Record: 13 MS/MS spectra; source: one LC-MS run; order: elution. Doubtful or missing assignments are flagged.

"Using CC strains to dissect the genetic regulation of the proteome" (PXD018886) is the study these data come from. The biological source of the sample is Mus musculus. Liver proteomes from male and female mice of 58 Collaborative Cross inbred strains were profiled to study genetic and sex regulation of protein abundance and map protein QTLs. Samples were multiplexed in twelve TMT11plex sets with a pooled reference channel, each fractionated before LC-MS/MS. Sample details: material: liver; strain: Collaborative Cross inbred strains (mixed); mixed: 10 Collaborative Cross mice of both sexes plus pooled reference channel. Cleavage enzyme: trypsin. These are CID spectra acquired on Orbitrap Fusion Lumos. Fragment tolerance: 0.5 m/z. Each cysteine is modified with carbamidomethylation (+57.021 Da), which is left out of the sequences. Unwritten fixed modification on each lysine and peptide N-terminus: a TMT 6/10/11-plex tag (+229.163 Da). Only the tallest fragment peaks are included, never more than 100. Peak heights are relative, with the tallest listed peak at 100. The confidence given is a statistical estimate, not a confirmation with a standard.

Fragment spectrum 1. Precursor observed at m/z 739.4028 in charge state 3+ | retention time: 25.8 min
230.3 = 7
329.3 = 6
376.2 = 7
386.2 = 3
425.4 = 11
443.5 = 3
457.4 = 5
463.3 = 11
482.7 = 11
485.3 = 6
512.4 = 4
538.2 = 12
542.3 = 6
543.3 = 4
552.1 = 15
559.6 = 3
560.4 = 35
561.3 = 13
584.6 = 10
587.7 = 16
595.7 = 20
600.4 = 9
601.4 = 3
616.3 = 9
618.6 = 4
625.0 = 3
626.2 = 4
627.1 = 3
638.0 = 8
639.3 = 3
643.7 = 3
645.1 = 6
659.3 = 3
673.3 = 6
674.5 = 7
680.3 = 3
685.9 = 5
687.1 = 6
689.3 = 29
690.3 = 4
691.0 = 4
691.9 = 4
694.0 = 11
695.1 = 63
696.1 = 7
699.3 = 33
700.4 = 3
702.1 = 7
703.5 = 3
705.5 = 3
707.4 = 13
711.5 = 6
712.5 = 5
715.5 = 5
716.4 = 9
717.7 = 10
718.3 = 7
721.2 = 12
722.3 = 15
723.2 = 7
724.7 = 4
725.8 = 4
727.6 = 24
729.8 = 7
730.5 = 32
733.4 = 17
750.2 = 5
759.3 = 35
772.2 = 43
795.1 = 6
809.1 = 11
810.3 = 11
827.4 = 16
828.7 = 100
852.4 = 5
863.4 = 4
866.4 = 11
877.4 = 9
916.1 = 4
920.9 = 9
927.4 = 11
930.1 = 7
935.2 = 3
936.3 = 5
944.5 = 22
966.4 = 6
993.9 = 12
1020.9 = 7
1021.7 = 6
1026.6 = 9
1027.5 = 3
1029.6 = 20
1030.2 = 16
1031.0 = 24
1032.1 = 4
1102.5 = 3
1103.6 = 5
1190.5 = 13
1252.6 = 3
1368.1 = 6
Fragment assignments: none made
ID: no reliable match

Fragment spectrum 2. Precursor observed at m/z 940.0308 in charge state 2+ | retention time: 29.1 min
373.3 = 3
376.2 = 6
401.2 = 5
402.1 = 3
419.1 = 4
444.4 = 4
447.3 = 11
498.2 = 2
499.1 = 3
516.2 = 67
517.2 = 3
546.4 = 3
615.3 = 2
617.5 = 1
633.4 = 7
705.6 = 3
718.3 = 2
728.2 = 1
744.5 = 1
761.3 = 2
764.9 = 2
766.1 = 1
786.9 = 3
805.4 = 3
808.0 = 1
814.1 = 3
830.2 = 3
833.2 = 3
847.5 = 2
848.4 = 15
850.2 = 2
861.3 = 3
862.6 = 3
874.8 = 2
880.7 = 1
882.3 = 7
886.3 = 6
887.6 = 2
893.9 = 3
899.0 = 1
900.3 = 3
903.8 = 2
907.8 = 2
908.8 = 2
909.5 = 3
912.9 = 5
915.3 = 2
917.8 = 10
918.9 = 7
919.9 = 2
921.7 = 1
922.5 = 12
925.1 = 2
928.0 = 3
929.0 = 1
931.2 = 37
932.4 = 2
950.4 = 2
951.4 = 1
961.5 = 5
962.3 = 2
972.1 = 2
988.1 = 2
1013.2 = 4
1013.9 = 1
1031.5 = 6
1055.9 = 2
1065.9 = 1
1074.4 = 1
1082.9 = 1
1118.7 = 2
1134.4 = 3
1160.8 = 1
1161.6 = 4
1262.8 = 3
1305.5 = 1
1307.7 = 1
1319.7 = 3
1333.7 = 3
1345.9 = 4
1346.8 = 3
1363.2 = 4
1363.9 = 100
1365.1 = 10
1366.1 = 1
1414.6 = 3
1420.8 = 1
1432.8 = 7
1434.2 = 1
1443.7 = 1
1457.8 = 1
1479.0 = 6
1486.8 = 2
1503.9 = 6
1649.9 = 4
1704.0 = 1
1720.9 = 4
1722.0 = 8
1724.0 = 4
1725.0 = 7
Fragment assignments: 1363.9 = y11, 516.2 = b3, 931.2 = precursor-H2O++, 848.4 = y6, 447.3 = y2, 633.4 = y4, 1432.8 = b12, 1031.5 = b8, 1503.9 = b13, 376.2 = y1, 1479.0 = y12, 961.5 = y7, 401.2 = b2, 1161.6 = y9, 1345.9 = y11-H2O, 1262.8 = y10, 900.3 = b7-H2O, 1333.7 = b11, 517.2 = b3 13C, 546.4 = y3, 499.1 = b3-NH3, 373.3 = a2, 805.4 = b6, 1414.6 = b12-H2O, 761.3 = y5, 962.3 = y7 13C
ID: GNN(deam)TTSLLSQSVAK (fairly confident, 95%)
Molecular formula: C74[13C]8H141N19[15N]2O28 | Monoisotopic mass: 1878.0464 Da | Backbone bonds with an ion: 12 of 13

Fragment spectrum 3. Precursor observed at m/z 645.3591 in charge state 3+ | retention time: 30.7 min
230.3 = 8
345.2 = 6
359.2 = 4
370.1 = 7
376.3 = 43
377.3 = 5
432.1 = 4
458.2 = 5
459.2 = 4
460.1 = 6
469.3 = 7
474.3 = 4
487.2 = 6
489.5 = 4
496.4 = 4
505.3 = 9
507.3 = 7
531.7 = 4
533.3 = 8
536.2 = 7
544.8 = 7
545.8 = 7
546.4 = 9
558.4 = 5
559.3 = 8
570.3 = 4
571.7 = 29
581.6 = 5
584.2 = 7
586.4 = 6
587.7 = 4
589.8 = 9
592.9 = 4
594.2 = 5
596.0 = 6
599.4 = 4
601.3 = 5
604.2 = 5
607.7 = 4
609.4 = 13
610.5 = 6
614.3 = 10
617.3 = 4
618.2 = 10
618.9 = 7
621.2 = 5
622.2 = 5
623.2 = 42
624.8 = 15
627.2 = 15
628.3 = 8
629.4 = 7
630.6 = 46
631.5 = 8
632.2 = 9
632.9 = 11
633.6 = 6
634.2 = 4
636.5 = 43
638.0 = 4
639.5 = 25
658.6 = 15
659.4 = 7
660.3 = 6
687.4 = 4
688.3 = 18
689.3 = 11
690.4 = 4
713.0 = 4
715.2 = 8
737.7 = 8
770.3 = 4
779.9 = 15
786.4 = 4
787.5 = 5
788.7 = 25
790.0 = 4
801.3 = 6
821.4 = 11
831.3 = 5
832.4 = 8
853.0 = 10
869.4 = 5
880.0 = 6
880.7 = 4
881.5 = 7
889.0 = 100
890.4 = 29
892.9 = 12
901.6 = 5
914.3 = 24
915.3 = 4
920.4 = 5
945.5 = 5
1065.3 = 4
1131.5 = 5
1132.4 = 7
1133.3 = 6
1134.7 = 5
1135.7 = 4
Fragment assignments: 376.3 = y1, 623.2 = b9++, 639.5 = precursor-H2O+++, 788.7 = y12++, 688.3 = y10++, 658.6 = b10++, 614.3 = b9-H2O++, 618.2 = y3, 505.3 = y2, 559.3 = b3, 715.2 = b11++, 533.3 = y7++, 460.1 = b2, 869.4 = b6, 377.3 = y1 13C, 770.3 = b5
ID: ETVPNVPQEALEK with a sodium ion in place of a proton (+21.982 Da) (unlocalised) (fairly confident, 90%)

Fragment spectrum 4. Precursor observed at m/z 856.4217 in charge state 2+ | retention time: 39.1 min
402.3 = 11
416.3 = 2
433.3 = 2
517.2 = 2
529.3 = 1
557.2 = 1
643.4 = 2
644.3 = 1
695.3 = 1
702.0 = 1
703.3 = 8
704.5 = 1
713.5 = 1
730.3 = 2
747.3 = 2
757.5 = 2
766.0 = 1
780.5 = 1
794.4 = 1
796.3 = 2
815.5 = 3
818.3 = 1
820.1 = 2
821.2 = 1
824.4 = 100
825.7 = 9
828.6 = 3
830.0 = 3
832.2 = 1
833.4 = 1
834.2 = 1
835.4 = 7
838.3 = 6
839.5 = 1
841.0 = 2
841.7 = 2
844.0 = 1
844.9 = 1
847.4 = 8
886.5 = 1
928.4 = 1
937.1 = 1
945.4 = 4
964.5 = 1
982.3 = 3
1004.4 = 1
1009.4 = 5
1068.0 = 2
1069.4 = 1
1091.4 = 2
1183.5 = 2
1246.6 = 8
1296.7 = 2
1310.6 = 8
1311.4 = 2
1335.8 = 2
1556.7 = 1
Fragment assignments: 402.3 = y4, 847.4 = precursor-H2O++, 1310.6 = b9, 703.3 = y7, 1009.4 = b6, 1311.4 = b9 13C, 704.5 = y7 13C
ID: M(ox)MLSWDVSN(deam)GVAR (leaning, 80%); alternatively MM(ox)LSWDVSN(deam)GVAR (doubtful, 5%)

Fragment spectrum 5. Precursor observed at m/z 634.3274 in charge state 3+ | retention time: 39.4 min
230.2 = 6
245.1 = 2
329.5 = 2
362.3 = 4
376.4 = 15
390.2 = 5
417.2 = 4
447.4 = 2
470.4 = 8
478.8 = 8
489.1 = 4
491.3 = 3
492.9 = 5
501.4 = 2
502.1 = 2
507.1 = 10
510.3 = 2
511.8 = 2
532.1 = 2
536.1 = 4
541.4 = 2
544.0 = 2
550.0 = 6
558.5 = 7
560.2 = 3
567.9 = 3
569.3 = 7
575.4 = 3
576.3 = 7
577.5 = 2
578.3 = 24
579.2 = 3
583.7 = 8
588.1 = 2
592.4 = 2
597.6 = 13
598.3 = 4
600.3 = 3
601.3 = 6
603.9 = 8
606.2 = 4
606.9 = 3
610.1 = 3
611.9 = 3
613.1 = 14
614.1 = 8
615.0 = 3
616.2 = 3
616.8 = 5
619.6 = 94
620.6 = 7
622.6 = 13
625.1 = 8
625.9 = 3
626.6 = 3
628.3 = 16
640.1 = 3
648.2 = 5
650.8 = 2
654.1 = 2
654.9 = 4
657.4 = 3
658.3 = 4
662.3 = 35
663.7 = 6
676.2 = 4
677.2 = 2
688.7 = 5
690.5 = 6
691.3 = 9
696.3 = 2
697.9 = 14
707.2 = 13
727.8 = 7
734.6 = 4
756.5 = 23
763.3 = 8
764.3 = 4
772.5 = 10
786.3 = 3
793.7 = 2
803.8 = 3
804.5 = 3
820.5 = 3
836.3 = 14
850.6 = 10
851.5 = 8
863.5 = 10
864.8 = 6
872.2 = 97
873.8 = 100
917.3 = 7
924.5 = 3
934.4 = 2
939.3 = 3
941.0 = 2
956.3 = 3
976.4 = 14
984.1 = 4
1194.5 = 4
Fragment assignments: none made
ID: not identified

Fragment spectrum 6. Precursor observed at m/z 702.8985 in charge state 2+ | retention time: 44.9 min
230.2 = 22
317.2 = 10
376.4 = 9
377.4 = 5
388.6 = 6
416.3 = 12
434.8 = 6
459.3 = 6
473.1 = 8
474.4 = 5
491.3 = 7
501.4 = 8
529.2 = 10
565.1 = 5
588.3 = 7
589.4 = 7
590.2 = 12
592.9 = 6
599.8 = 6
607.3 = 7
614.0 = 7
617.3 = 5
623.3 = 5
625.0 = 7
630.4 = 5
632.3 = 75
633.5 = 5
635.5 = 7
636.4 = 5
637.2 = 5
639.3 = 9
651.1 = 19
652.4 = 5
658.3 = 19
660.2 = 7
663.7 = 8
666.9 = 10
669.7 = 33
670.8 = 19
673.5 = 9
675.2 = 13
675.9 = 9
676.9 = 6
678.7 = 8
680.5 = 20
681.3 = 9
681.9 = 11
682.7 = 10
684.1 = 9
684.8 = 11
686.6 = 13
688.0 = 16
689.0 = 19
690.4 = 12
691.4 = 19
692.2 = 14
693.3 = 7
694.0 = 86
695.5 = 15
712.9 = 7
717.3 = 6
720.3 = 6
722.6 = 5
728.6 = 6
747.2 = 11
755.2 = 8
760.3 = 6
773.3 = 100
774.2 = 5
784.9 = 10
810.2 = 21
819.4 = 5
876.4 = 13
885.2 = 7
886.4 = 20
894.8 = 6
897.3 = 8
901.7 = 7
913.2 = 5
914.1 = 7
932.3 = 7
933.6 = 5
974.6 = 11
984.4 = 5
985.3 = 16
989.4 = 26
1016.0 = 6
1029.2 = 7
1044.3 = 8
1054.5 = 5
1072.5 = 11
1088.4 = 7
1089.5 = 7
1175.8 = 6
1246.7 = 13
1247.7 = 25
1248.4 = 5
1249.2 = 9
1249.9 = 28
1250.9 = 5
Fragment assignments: 773.3 = b5, 694.0 = precursor-H2O++, 632.3 = y6, 989.4 = y9, 886.4 = b6, 658.3 = b4, 876.4 = y8, 416.3 = b2, 747.2 = y7, 1072.5 = b8, 529.2 = b3, 1088.4 = y10, 630.4 = a4, 633.5 = y6 13C, 774.2 = b5 13C, 1054.5 = b8-H2O
ID: SVLEDLVSTGR (confident, 99%)
Molecular formula: C57[13C]4H106N15[15N]O21 | Monoisotopic mass: 1403.7823 Da | Backbone bonds with an ion: 7 of 10

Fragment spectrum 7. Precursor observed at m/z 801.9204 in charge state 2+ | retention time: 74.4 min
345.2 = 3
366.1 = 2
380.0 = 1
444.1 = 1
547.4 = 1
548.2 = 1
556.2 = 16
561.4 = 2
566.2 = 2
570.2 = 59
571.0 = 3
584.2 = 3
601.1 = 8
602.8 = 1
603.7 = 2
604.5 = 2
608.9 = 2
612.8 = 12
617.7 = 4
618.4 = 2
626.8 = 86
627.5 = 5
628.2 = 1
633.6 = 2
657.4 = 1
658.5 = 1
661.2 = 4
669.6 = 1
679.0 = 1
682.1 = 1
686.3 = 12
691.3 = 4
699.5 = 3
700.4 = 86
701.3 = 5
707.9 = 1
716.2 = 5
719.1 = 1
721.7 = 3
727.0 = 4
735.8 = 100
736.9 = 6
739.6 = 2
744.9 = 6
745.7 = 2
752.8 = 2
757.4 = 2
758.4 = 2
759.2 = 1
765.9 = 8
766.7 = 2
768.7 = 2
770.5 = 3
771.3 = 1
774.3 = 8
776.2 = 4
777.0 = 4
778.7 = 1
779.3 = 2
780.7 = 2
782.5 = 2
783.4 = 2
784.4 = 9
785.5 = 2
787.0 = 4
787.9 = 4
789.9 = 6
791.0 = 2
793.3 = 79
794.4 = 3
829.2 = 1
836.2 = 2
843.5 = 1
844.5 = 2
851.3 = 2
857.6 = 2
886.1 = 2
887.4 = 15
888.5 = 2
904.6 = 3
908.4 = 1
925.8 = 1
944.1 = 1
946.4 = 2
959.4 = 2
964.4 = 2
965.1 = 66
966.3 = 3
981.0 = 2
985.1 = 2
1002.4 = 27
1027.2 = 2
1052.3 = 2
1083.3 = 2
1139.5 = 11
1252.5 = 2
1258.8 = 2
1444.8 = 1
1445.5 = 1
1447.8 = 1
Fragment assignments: 735.8 = b11++, 626.8 = b9++, 700.4 = b10++, 793.3 = precursor-H2O++, 570.2 = b8++, 1002.4 = b7, 887.4 = b6, 1139.5 = b8, 774.3 = b5, 601.1 = y5, 716.2 = y6, 661.2 = b4, 584.2 = y5-NH3, 345.2 = b1, 888.5 = b6 13C
ID: DSTQLLDHLFAN (confident, 99%)
Molecular formula: C68[13C]4H112N17[15N]O23 | Monoisotopic mass: 1601.8252 Da | Backbone bonds with an ion: 9 of 11

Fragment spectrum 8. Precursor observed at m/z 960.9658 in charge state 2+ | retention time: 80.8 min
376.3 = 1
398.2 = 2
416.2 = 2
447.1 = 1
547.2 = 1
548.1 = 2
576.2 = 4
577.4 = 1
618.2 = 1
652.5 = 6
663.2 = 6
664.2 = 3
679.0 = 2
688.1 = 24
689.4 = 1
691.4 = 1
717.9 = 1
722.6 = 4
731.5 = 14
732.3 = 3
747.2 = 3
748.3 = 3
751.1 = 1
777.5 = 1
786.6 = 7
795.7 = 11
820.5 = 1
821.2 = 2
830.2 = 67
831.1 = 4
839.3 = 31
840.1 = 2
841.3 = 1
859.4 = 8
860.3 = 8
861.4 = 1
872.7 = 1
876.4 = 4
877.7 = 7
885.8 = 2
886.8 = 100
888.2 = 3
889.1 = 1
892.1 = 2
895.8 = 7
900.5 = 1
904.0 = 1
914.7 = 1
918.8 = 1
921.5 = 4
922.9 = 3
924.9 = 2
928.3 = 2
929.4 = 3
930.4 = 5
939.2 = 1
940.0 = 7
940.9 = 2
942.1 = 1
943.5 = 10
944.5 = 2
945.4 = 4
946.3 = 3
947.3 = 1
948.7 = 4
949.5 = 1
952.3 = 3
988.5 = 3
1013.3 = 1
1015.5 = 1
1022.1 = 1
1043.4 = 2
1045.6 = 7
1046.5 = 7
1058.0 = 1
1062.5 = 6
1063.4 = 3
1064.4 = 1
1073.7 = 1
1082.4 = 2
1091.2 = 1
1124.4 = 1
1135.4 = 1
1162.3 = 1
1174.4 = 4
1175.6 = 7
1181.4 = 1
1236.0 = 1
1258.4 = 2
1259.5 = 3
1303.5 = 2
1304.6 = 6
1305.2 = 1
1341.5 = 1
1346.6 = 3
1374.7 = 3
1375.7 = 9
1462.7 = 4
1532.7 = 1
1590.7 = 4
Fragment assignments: 663.2 = b4, 1062.5 = y9, 1174.4 = b8, 876.4 = y8, 576.2 = b3, 1346.6 = a10, 1063.4 = y9 13C, 1374.7 = b10, 664.2 = b4 13C, 1303.5 = b9, 577.4 = b3 13C
ID: CGESPVWEEASQSLL (fairly confident, 90%)
Molecular formula: C80[13C]4H130N19[15N]O29S | Monoisotopic mass: 1919.9138 Da | Backbone bonds with an ion: 7 of 14

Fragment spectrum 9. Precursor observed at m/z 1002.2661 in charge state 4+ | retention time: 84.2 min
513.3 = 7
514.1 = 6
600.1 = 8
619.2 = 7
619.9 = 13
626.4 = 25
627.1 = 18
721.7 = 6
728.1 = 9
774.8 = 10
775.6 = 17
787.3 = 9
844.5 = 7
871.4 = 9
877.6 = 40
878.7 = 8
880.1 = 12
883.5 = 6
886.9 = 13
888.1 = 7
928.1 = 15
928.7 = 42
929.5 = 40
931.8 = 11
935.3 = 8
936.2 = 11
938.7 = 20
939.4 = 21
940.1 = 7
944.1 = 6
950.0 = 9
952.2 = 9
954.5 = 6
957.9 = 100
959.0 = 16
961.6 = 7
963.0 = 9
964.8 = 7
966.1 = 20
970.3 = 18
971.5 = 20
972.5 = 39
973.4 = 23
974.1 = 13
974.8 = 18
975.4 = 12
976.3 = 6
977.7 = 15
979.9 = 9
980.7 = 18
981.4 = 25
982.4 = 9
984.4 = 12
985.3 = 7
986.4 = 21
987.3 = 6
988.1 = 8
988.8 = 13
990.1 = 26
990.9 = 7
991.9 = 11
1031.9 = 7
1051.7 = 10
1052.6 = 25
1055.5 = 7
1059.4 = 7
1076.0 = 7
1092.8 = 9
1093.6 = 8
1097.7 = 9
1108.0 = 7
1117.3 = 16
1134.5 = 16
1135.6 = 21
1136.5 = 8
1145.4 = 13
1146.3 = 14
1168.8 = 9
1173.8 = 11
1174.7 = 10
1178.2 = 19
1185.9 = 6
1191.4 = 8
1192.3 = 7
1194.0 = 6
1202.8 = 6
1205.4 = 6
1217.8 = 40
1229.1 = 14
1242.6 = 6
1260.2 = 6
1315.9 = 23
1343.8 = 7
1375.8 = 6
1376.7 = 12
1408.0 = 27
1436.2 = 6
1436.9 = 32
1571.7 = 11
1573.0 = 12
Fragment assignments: 957.9 = y29+++, 928.7 = y18++, 877.6 = y26+++, 972.5 = y19++, 938.7 = y28+++, 1134.5 = b9, 1145.4 = y22++, 880.1 = y17++, 1173.8 = y23++ or b10-H2O, 1571.7 = b14 or b30-H2O++, 844.5 = y8, 513.3 = b3, 883.5 = b7-NH3, 1375.8 = b12
ID: GLLSQN(deam)GSFGPSPVSGGECSPPLPAEPPGRPLSATLSR as its M+2 isotope (tentative, 55%)

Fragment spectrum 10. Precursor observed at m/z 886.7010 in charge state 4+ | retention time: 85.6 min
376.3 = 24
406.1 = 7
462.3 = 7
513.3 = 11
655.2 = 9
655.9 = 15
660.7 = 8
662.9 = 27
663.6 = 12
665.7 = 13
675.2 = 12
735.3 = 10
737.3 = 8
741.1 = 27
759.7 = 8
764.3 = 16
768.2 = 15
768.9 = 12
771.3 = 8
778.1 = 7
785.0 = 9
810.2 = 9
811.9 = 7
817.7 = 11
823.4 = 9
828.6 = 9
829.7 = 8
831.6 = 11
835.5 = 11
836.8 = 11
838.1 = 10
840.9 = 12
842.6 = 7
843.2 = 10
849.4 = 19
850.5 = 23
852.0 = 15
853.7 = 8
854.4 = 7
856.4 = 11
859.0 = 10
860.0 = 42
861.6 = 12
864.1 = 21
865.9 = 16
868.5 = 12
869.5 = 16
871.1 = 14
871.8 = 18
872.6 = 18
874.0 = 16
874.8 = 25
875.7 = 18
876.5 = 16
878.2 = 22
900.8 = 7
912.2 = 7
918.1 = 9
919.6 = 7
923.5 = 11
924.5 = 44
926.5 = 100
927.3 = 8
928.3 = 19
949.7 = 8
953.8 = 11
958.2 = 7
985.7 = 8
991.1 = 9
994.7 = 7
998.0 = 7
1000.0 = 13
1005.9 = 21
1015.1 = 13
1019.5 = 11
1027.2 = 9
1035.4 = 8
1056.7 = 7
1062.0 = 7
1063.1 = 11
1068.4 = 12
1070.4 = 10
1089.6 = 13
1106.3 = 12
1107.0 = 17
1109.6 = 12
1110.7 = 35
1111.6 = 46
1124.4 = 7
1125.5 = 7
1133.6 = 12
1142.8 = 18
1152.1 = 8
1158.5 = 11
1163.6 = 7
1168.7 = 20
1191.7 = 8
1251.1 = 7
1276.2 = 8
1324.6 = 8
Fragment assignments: 1110.7 = y17++, 662.9 = b10++, 376.3 = y1, 849.4 = b13++, 764.3 = y4, 768.2 = b12++, 923.5 = b6, 1191.7 = b9-H2O, 1324.6 = b10, 462.3 = b6++, 1062.0 = y16++, 994.7 = b7
ID: THTLQLANTDPLYPDFSTTANNICIDK + a sodium ion in place of a proton (+21.982 Da) (site open) (tentative, 40%)

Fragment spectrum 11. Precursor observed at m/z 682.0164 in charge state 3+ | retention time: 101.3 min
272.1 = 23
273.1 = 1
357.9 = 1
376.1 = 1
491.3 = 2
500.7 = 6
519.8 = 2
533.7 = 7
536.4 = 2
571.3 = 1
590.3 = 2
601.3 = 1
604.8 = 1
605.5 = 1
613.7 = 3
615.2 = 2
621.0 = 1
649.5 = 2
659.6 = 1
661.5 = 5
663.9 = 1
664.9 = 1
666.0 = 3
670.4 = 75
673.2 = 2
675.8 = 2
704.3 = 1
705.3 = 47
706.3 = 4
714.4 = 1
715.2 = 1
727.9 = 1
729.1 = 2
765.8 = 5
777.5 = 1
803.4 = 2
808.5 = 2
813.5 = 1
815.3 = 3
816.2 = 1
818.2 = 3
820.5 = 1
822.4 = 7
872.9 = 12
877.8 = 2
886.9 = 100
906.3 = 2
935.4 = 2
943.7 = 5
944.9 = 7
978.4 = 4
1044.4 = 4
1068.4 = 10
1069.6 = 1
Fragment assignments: 886.9 = b14++, 670.4 = y11++, 705.3 = b5, 272.1 = y2, 822.4 = b13++, 533.7 = b8++, 765.8 = b12++, 978.4 = y8, 706.3 = b5 13C, 818.2 = b6, 815.3 = y7, 613.7 = y10++, 615.2 = b9++, 935.4 = b15++, 491.3 = b3, 877.8 = b14-H2O++, 816.2 = y7 13C
ID: GGFVDLPEYPFGLEPR plus a sodium ion in place of a proton (+21.982 Da), site not determined (fairly confident, 90%)

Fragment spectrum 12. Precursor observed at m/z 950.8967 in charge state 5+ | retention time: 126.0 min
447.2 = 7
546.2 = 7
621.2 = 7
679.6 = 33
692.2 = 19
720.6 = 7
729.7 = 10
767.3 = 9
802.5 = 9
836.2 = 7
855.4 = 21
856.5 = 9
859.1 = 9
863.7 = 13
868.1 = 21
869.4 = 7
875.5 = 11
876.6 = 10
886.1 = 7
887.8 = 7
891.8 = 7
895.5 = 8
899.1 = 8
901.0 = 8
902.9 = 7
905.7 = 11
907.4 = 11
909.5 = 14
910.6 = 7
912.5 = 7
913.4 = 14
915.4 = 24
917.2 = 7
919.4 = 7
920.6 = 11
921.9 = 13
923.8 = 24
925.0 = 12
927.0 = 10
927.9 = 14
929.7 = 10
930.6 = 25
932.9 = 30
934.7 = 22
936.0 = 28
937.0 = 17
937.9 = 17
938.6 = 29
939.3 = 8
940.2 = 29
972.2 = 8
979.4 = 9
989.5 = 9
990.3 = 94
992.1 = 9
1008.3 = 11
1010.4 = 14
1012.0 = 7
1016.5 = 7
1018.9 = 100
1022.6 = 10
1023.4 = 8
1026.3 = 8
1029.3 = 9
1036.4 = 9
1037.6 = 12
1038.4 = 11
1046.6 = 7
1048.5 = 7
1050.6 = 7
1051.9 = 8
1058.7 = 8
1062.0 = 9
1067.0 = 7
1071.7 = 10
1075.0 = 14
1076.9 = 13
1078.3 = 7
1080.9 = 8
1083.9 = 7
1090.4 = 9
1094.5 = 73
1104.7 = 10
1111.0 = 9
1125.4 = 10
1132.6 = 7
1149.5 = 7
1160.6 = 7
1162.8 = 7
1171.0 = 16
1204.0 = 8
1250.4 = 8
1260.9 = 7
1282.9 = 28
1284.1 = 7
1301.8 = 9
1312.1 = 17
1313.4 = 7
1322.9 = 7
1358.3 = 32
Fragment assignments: 1018.9 = y16++ or b27-H2O+++, 1094.5 = b19++ or y8-H2O, 859.1 = b15++, 447.2 = y2, 546.2 = y3
ID: AFVTHGGANGVYEAIYHGIPM(ox)IGIPLFGEQHDNIAHMVAK as its M+1 isotope (doubtful, 25%); alternatively AFVTHGGANGVYEAIYHGIPMIGIPLFGEQHDNIAHM(ox)VAK as its M+1 isotope (doubtful, 15%); alternatively AFVTHGGAN(deam)GVYEAIYHGIPM(ox)IGIPLFGEQHDNIAHMVAK (doubtful, 5%)

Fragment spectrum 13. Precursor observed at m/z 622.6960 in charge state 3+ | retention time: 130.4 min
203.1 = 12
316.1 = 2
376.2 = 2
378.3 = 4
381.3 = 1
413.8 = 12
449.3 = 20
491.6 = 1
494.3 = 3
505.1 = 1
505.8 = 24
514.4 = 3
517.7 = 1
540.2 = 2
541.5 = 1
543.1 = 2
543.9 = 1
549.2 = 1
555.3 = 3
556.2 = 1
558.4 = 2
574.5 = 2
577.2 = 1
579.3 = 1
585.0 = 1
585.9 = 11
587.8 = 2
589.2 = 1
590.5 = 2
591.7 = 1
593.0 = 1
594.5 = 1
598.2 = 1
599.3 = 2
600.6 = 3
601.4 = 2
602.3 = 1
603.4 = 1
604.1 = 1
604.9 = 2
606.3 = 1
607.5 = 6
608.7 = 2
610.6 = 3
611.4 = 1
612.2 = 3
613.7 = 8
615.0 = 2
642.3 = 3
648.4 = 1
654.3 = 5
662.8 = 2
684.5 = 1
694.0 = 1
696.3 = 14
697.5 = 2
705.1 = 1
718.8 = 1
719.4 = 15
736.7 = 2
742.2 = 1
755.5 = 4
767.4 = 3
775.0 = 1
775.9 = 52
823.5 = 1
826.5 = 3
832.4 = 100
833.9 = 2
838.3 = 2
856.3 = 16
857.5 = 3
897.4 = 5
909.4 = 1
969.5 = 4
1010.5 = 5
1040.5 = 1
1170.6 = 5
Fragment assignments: 832.4 = b15++, 775.9 = b14++, 505.8 = b9++, 449.3 = b8++, 856.3 = y8, 719.4 = b13++, 696.3 = y7, 413.8 = b7++, 203.1 = y2, 585.9 = b10++, 897.4 = b8, 1170.6 = b10, 1010.5 = b9, 969.5 = y9, 755.5 = b6, 826.5 = b7, 857.5 = y8 13C, 642.3 = b5, 662.8 = b12++, 697.5 = y7 13C, 316.1 = y3
ID: LGNAGIAALCPGLLLPS (fairly confident, 90%)
Molecular formula: C81[13C]4H145N20[15N]O23S | Monoisotopic mass: 1865.0647 Da | Backbone bonds with an ion: 10 of 16